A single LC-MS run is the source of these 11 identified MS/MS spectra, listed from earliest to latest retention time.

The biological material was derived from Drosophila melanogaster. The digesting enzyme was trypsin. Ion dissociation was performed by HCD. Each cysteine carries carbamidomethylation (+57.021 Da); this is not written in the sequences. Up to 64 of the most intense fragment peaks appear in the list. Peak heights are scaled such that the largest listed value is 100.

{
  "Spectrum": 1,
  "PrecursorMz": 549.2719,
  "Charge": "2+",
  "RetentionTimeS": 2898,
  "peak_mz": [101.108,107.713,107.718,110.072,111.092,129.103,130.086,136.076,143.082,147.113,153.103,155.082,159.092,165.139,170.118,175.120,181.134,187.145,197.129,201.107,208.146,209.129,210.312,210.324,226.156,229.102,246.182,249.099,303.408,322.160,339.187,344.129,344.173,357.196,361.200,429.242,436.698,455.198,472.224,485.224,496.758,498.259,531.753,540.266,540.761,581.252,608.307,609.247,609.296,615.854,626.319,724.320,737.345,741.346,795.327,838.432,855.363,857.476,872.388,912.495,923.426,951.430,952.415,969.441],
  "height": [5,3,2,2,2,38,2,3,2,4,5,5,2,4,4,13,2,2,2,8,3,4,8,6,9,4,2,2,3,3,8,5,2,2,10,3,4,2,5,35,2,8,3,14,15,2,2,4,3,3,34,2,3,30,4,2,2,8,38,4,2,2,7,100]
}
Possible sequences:
1) KPMDQHWR, 99%
Interpreted peaks:
175.12  y1
361.20  y2
498.26  y3
626.32  y4
741.35  y5
872.39  y6
436.70  y6++
969.44  y7
485.22  y7++
226.16  b2
357.20  b3
472.22  b4
737.35  b6
923.43  b7
344.17  y2-NH3
608.31  y4-H2O
609.30  y4-NH3
724.32  y5-NH3
855.36  y6-NH3
951.43  y7-H2O
952.42  y7-NH3
208.15  b2-H2O
209.13  b2-NH3
339.19  b3-H2O
455.20  b4-NH3
101.11  a1
540.27  precursor-H2O++
540.76  precursor-NH3++
201.11  internal-PM-CO
229.10  internal-PM
344.13  internal-PMD
609.25  internal-PMDQH
795.33  internal-PMDQHW
110.07  immonium H
159.09  immonium W

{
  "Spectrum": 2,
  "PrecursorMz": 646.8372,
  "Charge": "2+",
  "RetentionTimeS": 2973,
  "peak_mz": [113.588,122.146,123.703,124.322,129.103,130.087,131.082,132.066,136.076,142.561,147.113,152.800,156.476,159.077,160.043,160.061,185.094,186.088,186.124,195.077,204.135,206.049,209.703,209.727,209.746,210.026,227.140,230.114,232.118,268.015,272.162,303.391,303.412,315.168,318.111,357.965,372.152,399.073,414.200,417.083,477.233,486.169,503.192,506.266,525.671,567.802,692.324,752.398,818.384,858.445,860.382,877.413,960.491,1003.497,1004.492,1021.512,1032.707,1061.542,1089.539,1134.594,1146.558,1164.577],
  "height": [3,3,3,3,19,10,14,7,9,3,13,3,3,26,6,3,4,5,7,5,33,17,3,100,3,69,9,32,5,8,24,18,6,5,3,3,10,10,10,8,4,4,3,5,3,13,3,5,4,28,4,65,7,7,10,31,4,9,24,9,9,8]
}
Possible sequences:
1) SALYGRPAGSEGK, 99%
Interpreted peaks:
147.11  y1
204.14  y2
477.23  y5
858.45  y9
1021.51  y10
1134.59  y11
567.80  y11++
159.08  b2
272.16  b3
960.49  b10
1089.54  b11
1146.56  b12
129.10  y1-H2O
130.09  y1-NH3
186.12  y2-H2O
315.17  y3-H2O
1003.50  y10-H2O
1004.49  y10-NH3
131.08  a2
1061.54  a11
136.08  immonium Y

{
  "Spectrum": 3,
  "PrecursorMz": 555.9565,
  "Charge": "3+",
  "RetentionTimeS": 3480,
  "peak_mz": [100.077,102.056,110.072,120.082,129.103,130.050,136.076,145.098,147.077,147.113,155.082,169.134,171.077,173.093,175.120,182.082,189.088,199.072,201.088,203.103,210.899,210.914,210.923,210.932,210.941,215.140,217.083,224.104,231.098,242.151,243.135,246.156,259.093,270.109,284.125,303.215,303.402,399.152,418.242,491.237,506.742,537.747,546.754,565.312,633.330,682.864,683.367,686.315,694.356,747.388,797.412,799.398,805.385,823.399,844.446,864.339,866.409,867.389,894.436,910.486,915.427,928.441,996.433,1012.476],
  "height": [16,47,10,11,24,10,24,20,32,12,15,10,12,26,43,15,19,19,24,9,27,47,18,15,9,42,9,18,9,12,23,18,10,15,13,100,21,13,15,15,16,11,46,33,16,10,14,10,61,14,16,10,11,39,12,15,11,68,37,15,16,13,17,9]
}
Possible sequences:
1) ATEVFAHIDKNQHR, 90%
Interpreted peaks:
175.12  y1
797.41  y6
910.49  y7
633.33  y10++
682.86  y11++
747.39  y12++
173.09  b2
155.08  b2-H2O
284.13  b3-H2O
145.10  a2
102.06  immonium E
110.07  immonium H
120.08  immonium F
683.37  y11++ isotope

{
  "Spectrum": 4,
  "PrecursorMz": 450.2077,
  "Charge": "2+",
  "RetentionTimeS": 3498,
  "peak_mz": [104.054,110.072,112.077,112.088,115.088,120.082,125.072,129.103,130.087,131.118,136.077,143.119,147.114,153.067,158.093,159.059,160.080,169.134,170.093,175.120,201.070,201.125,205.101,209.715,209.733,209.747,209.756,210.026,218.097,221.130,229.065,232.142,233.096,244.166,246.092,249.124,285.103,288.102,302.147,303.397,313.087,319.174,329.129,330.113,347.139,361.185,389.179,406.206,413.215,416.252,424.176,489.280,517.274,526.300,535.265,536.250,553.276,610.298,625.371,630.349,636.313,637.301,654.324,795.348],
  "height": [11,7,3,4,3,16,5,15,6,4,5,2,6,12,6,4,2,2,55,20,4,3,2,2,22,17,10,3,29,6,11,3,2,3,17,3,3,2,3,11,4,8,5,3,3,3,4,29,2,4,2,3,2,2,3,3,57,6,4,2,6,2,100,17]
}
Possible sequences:
1) NMTFSSGR, 99%
Interpreted peaks:
175.12  y1
232.14  y2
319.17  y3
406.21  y4
553.28  y5
654.32  y6
246.09  b2
347.14  b3
158.09  y1-NH3
302.15  y3-NH3
389.18  y4-NH3
535.27  y5-H2O
536.25  y5-NH3
636.31  y6-H2O
637.30  y6-NH3
229.07  b2-NH3
329.13  b3-H2O
330.11  b3-NH3
218.10  a2
205.10  internal-MT-CO
221.13  internal-TF-CO
233.10  internal-MT
249.12  internal-TF
104.05  immonium M
112.09  immonium R-NH3
120.08  immonium F

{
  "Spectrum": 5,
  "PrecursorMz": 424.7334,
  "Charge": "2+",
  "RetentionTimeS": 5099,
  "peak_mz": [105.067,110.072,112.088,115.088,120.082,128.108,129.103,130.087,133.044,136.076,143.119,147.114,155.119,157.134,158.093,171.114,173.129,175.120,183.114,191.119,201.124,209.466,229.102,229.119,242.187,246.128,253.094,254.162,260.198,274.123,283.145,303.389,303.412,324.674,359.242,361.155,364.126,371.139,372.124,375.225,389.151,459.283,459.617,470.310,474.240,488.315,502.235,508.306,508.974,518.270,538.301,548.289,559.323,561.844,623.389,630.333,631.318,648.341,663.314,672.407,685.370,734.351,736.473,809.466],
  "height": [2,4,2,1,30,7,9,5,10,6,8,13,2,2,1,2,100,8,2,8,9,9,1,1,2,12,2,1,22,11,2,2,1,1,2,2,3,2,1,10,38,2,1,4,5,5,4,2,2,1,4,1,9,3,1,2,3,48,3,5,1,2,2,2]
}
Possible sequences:
1) SICIDIK, 99%
Interpreted peaks:
147.11  y1
260.20  y2
375.23  y3
488.32  y4
648.34  y5
324.67  y5++
201.12  b2
361.16  b3
474.24  b4
129.10  y1-H2O
130.09  y1-NH3
242.19  y2-H2O
630.33  y5-H2O
631.32  y5-NH3
183.11  b2-H2O
173.13  a2
229.12  internal-ID
246.13  internal-IC-CO
274.12  internal-IC
389.15  internal-CID
502.24  internal-ICID
133.04  immonium C(cam)

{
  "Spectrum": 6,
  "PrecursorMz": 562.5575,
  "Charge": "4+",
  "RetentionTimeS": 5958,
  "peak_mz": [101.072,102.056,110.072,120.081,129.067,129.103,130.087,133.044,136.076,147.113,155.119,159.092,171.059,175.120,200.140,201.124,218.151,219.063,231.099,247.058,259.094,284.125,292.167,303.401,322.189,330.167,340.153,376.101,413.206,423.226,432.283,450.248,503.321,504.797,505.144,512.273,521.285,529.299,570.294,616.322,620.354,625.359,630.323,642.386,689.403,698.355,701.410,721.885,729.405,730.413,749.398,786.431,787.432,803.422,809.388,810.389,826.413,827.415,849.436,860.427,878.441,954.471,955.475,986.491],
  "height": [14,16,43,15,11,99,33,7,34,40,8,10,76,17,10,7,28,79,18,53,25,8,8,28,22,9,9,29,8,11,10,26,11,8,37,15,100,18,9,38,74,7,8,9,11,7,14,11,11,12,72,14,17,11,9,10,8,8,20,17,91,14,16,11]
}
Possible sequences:
1) KATEVIYKNTLHCWATIAK, 99%
Interpreted peaks:
147.11  y1
218.15  y2
432.28  y4
503.32  y5
689.40  y6
849.44  y7
986.49  y8
721.89  y12++
803.42  y13++
200.14  b2
529.30  b5
642.39  b6
129.10  y1-H2O
130.09  y1-NH3
201.12  y2-NH3
413.21  b4-NH3
512.27  b5-NH3
625.36  b6-NH3
787.43  b7-H2O
330.17  internal-TEV
102.06  immonium E
110.07  immonium H
133.04  immonium C(cam)
136.08  immonium Y
159.09  immonium W
Apparently also in the isolation window: AARPYGIGAQQFFEK [z=3] - y3 423.23, y4 570.29, b6 616.32, y5 698.36, b7 729.41, b8 786.43, y6 826.41, y8 954.47

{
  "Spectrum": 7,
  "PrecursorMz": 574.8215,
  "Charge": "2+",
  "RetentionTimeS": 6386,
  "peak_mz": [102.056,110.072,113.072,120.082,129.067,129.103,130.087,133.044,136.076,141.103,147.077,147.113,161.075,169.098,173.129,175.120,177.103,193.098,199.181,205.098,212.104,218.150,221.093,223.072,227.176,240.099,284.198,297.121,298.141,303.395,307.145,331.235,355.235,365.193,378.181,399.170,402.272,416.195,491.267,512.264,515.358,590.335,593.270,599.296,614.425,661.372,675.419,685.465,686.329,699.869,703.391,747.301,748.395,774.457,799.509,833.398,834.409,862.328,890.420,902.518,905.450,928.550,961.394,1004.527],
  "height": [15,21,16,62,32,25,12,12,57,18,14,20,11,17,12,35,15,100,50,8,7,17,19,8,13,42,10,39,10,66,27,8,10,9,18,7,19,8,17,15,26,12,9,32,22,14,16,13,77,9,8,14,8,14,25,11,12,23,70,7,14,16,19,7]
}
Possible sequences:
1) GYENAVLALAK, 99%
Interpreted peaks:
147.11  y1
218.15  y2
331.24  y3
402.27  y4
515.36  y5
614.43  y6
685.47  y7
799.51  y8
928.55  y9
221.09  b2
129.10  y1-H2O
130.09  y1-NH3
193.10  a2
284.20  internal-AVL
355.24  internal-AVLA
102.06  immonium E
136.08  immonium Y

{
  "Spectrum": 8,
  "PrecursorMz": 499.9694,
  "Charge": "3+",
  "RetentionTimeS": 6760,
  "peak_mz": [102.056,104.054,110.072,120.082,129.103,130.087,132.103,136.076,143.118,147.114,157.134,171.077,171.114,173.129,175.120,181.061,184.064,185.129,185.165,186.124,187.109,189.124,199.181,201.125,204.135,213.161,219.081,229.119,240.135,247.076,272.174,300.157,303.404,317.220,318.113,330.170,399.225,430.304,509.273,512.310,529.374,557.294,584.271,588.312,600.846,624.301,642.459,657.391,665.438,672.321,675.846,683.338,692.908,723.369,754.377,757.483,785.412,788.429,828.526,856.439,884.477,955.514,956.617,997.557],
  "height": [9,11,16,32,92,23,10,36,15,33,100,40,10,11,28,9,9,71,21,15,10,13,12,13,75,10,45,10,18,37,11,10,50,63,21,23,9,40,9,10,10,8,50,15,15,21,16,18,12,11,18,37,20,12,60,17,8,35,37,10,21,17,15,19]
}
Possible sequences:
1) LALDEKADLVILGK, 99%
Interpreted peaks:
147.11  y1
204.14  y2
317.22  y3
430.30  y4
529.37  y5
642.46  y6
757.48  y7
828.53  y8
956.62  y9
600.85  y11++
657.39  y12++
692.91  y13++
185.13  b2
856.44  b8
129.10  y1-H2O
130.09  y1-NH3
186.12  y2-H2O
187.11  y2-NH3
157.13  a2
300.16  internal-ALD
399.23  internal-ADLV
102.06  immonium E

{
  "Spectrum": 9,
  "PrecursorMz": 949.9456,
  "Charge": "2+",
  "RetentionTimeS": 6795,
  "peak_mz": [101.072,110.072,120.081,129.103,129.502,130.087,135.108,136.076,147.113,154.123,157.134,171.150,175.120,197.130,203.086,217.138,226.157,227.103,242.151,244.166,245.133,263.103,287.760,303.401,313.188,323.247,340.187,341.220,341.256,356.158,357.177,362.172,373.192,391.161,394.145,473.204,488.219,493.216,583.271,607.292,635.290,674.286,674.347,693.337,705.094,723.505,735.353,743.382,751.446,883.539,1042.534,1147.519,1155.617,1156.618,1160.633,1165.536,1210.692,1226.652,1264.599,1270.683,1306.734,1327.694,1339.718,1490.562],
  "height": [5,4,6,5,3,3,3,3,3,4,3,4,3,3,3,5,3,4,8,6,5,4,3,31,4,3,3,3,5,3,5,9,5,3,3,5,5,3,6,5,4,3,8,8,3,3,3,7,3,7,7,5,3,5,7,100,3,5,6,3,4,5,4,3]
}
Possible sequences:
1) MLQDFVPPYDATVCSR, 90%
Interpreted peaks:
175.12  y1
693.34  y6
1165.54  y10
583.27  y10++
1264.60  y11
245.13  b2
373.19  b3
488.22  b4
635.29  b5
1147.52  y10-H2O
217.14  a2
607.29  a5
197.13  internal-VP
242.15  internal-LQ
263.10  internal-DF
357.18  internal-LQD
362.17  internal-DFV
391.16  internal-QDF
473.20  internal-PPYD
101.07  immonium Q
120.08  immonium F
136.08  immonium Y

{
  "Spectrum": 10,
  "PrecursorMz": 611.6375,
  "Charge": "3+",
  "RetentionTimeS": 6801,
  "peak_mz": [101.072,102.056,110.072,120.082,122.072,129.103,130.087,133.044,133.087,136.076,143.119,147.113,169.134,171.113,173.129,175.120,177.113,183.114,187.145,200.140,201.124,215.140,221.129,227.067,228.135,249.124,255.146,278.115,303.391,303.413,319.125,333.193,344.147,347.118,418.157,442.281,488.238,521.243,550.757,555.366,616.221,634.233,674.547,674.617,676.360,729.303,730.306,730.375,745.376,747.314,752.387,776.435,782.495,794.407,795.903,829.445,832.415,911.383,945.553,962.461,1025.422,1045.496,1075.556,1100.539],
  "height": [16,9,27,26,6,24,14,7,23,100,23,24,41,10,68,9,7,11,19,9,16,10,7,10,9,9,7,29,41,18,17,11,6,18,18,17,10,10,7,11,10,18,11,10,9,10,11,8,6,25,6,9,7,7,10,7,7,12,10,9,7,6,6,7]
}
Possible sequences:
1) (+42.01)-SDVYEDHYQVLGLPR, 90%
Interpreted peaks:
175.12  y1
442.28  y4
555.37  y5
782.50  y7
945.55  y8
745.38  y12++
344.15  b3
255.15  y2-NH3
227.07  b2-H2O
102.06  a1
101.07  immonium Q
110.07  immonium H
136.08  immonium Y

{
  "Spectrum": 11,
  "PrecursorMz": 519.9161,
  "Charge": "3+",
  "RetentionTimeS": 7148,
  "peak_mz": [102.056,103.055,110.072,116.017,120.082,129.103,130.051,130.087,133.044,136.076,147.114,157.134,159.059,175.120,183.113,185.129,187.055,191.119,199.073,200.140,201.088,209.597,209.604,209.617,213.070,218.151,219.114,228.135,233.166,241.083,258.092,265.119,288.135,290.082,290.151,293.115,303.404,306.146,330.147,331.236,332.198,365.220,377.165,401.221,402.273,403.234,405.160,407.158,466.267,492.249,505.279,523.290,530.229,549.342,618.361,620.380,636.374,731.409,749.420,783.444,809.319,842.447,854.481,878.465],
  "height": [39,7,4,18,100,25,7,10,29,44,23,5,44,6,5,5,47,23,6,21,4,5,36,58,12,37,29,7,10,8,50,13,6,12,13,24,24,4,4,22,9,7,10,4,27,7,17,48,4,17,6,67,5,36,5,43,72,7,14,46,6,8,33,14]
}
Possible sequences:
1) YENICEEAFALAK, 99%
Interpreted peaks:
147.11  y1
218.15  y2
331.24  y3
402.27  y4
549.34  y5
620.38  y6
749.42  y7
878.47  y8
293.12  b2
407.16  b3
809.32  b6
129.10  y1-H2O
130.09  y1-NH3
200.14  y2-H2O
731.41  y7-H2O
265.12  a2
290.15  internal-AFA
332.20  internal-FAL
403.23  internal-AFAL
102.06  immonium E
120.08  immonium F
133.04  immonium C(cam)
136.08  immonium Y